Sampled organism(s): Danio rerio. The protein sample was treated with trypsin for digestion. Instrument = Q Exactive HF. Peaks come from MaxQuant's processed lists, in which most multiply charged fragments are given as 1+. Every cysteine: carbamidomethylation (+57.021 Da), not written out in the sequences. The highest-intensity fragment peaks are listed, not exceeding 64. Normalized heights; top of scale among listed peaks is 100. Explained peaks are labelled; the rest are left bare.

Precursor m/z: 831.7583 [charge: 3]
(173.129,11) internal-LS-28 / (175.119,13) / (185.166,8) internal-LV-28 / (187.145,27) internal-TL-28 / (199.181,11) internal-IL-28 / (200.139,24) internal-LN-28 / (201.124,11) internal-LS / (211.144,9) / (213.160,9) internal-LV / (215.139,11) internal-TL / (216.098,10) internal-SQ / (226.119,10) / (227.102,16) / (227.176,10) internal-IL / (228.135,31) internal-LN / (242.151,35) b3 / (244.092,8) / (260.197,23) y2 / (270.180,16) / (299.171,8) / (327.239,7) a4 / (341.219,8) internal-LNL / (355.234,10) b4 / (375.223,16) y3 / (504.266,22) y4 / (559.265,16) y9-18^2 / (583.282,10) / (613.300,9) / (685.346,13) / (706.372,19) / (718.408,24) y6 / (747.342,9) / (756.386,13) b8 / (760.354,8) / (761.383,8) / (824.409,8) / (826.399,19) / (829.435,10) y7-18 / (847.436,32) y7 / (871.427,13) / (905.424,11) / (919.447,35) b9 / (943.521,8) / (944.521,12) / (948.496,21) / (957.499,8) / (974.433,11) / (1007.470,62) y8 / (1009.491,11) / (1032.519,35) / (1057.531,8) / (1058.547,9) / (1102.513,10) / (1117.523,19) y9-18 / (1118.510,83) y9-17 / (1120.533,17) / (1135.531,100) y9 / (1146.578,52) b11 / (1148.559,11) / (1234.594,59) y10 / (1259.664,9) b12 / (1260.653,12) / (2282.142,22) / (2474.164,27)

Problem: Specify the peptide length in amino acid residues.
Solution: 22 residues in total.

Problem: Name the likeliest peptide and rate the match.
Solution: AGILSQADYLNLVQCETLEDLK (prob. 99%)

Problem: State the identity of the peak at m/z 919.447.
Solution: m/z 919.447 is b9: the first 9 residues (AGILSQADY), charge 1+.

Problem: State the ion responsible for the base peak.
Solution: mz=1135.531; ion=y9; description=the last 9 residues (QCETLEDLK), charge 1+

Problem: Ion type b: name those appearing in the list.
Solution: b3, b4, b8, b9, b11 and b12.

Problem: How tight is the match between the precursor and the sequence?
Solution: Error +2.5 ppm vs. calculated m/z 831.7562.